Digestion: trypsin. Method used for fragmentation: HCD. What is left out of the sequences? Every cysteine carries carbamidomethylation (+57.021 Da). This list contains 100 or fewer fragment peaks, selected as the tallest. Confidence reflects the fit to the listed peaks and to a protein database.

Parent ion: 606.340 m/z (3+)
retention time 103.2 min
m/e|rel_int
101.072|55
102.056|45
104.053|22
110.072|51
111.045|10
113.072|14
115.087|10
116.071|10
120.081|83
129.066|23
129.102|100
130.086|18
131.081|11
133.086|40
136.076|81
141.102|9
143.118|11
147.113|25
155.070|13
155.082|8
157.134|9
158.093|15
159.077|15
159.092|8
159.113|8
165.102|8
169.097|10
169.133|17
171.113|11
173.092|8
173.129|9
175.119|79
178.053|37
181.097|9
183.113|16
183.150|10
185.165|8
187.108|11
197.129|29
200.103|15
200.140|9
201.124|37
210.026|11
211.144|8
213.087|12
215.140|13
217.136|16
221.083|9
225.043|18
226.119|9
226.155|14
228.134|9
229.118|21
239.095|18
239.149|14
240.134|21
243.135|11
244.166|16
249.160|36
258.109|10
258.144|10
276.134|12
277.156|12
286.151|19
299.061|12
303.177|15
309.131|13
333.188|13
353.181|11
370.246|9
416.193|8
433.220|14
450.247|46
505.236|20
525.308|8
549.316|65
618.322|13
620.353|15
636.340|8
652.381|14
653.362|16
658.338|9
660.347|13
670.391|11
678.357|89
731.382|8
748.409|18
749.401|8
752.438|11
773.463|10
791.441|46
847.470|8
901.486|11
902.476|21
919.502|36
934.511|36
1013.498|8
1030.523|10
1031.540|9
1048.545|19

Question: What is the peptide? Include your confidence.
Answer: QKLTAQVEQLEVFQR
Posterior probability: 0.90

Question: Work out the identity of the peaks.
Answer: a1 101.07, imm(E) 102.06, b2-18(2+) 120.08, y1-17 158.09, y1 175.12, b2-18 239.15, b2-17 240.13, y2-17 286.15, y2 303.18, b3 370.25, y3-17 433.22, y3 450.25, b5-17 525.31, y4 549.32, b6-18 652.38, b6-17 653.36, y5-18 660.35, b6 670.39, y5 678.36, b13-17(2+) 749.40, b7-17 752.44, y6 791.44, y7-18 901.49, y7-17 902.48, y7 919.50, y8 1048.55

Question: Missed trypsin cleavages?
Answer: Yes, 1; the enzyme did not cut after K2.

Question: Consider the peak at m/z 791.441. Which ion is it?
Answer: m/z 791.441: y6, the last 6 residues (LEVFQR), charge 1+.

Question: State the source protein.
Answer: Nuclear mitotic apparatus protein 1 (NUMA1, Q14980), residues 1531 to 1545.